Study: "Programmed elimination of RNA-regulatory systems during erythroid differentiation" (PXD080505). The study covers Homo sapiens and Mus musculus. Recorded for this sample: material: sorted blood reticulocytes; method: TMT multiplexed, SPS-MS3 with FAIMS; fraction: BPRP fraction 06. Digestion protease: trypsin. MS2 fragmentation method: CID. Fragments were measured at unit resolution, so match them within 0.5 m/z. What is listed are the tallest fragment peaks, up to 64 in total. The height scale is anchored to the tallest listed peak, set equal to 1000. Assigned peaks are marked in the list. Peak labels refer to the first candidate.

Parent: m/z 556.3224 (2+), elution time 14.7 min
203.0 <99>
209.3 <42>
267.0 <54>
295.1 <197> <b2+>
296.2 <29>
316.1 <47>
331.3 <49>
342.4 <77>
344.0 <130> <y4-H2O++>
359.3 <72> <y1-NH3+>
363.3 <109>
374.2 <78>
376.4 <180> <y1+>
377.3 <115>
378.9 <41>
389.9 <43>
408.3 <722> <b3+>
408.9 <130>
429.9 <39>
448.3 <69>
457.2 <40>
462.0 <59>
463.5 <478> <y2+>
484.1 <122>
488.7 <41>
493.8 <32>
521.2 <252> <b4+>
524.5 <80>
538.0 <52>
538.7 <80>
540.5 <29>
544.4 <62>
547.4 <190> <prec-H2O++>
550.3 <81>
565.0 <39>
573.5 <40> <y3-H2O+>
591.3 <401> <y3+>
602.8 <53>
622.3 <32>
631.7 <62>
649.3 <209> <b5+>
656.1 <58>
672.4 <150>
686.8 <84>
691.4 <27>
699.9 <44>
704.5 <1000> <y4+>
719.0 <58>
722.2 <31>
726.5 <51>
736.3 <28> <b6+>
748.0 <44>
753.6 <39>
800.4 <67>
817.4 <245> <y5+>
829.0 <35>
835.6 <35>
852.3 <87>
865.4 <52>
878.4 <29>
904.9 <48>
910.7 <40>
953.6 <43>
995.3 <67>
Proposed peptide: M[Oxidation]FILQSK[TMT6plex]
Confidence: low
Other possibilities: M[Oxidation]FLIQSK[TMT6plex] [low]
The I/L forms fit the peaks equally well.
Observed mass: 1110.630 Da